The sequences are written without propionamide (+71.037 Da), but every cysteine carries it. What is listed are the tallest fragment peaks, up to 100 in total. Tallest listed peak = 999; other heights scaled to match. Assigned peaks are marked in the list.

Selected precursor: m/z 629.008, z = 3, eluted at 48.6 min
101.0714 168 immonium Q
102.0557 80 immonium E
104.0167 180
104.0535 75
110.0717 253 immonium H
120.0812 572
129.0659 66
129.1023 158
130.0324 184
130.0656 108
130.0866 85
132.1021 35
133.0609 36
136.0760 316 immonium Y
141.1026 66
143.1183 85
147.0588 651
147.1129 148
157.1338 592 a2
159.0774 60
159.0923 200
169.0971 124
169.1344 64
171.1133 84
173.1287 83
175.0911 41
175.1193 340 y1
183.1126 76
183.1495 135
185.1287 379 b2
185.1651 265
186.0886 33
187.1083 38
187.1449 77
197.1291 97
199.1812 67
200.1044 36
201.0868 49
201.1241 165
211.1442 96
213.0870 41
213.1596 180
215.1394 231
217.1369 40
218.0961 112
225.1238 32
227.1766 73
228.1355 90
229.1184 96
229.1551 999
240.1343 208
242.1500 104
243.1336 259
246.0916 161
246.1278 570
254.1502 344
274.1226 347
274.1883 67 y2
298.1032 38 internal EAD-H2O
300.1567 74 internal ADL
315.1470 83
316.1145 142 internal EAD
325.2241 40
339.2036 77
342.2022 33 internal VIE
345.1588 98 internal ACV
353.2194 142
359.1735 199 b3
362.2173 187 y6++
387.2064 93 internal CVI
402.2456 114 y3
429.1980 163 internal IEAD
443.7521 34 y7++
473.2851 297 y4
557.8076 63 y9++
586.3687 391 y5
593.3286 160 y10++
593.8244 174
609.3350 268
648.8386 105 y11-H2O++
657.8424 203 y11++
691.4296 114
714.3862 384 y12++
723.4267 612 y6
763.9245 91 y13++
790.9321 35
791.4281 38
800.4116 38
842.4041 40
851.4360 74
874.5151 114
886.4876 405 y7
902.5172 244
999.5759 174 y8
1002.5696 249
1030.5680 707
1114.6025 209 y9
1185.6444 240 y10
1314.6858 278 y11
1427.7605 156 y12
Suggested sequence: IACVIEADLYHLAQVR (confident)
Modified residues: only the fixed ones; Formula: C84H137N23O24S; Calculated monoisotopic mass: 1883.9928 Da; Matched intensity: 40%; Cleavages seen: 14 of 15; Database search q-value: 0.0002; Precursor neutral mass: 1884.002 Da; Order taken from the database: I1-A2

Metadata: Digestion: trypsin. These spectra were measured on Q Exactive.